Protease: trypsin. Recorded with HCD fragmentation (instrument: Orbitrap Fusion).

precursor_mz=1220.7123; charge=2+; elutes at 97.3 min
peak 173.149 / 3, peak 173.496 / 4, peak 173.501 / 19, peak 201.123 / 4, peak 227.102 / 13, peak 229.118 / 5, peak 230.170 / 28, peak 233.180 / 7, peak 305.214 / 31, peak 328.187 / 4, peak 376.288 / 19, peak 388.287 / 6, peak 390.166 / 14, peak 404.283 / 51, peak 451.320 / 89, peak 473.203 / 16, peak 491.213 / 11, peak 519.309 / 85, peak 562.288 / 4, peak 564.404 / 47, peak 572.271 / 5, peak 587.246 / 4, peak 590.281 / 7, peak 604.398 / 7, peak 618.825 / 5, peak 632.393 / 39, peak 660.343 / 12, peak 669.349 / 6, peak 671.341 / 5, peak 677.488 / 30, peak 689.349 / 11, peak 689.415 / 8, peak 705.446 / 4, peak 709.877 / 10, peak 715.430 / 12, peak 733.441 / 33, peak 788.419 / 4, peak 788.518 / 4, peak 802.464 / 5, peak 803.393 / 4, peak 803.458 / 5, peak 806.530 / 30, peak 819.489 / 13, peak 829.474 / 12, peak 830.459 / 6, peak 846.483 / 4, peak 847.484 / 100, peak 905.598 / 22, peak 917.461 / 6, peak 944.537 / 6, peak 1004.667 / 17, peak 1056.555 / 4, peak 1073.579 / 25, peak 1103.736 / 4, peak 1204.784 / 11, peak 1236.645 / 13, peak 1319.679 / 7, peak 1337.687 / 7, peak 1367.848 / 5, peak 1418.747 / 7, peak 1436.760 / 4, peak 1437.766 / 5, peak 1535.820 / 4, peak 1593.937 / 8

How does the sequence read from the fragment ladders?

A precursor at m/z 1220.7123 with charge 2+ means a neutral mass of 2439.410 Da.

Start at 19.018 (water plus a proton) and follow the y series from the C-terminus:
y1 451.320: +432.302 = K(+304.21)
y2 564.404: +113.084 = L/I
y3 677.488: +113.084 = L/I
y4 806.530: +129.042 = E
y5 905.598: +99.068 = V
y6 1004.667: +99.069 = V
y7 1103.736: +99.069 = V
y8 1204.784: +101.048 = T
y9 1367.848: +163.064 = Y
y11 1593.937: +226.089 = a gap, perhaps E + P
Difference between MH+ and the last y ion: 846.48 = a gap, not read here

Beginning at a proton (1.007), read the b ions from the N-terminus:
b1 404.283: +403.276 = V with the terminal +304.21
b2 519.309: +115.026 = D
b3 632.393: +113.084 = L/I
b4 733.441: +101.048 = T
b5 847.484: +114.043 = N
b6 944.537: +97.053 = P
b7 1073.579: +129.042 = E
b8 1236.645: +163.066 = Y
b9 1337.687: +101.042 = T
b10 1436.760: +99.073 = V
b11 1535.820: +99.060 = V

(+304.21)-VDLTNPEYTVVVEIIK(+304.21) matches; calculated mass 2439.412 Da. These steps cannot tell L from I.

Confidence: 99%
Marked peaks: y(1) = 451.320, y(2) = 564.404, y(3) = 677.488, y(4) = 806.530, y(5) = 905.598, y(6) = 1004.667, y(7) = 1103.736, y(8) = 1204.784, y(9) = 1367.848, y(11) = 1593.937, b(1) = 404.283, b(2) = 519.309, b(3) = 632.393, b(4) = 733.441, b(5) = 847.484, b(6) = 944.537, b(7) = 1073.579, b(8) = 1236.645, b(9) = 1337.687, b(10) = 1436.760, b(11) = 1535.820, y(4)-H2O = 788.518, b(4)-H2O = 715.430, b(5)-H2O = 829.474, b(5)-NH3 = 830.459, b(7)-NH3 = 1056.555, b(9)-H2O = 1319.679, b(10)-H2O = 1418.747, a(1) = 376.288, a(3) = 604.398, a(4) = 705.446, a(5) = 819.489, internal-TV = 201.123, internal-PE = 227.102, internal-DL = 229.118, internal-VVE = 328.187, internal-PEY = 390.166, internal-PEYT = 491.213, internal-PEYTV = 590.281, internal-PEYTVV = 689.349, cleaved tag = 305.214, b(10) M+1 = 1437.766